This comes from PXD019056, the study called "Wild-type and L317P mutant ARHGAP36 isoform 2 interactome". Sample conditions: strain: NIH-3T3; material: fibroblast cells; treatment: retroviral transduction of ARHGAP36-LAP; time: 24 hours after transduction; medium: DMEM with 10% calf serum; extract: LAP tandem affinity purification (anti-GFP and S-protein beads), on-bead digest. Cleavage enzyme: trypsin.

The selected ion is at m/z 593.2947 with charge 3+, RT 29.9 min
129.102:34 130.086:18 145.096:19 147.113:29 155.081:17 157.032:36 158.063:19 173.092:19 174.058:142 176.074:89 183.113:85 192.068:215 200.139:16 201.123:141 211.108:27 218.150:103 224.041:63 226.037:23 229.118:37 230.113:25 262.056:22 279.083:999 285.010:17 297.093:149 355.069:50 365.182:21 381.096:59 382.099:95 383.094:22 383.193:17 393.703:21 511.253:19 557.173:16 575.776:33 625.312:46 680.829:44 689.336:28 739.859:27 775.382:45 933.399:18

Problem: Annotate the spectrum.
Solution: 147.11 y1 +K, 218.15 y2 +A, 511.25 y8²⁺, 575.78 y9²⁺ +E, 625.31 y10²⁺ +V, 689.34 y11²⁺ +Q, 739.86 y12²⁺ +T, 775.38 y13²⁺ +A, 229.12 b2 +EV, 129.10 y1-H2O, 130.09 y1-NH3, 200.14 y2-H2O, 680.83 y11-NH3²⁺, 211.11 b2-H2O, 383.19 b4-H2O, 201.12 a2

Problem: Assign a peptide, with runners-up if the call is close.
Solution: EVATQVEEFRQQDAK (almost certain, 99%)

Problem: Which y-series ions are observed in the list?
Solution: y1, y2, y8, y9, y10, y11, y12 and y13.

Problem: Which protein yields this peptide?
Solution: DNA-directed RNA polymerase, mitochondrial (Polrmt, Q8BKF1), residues 929 to 943.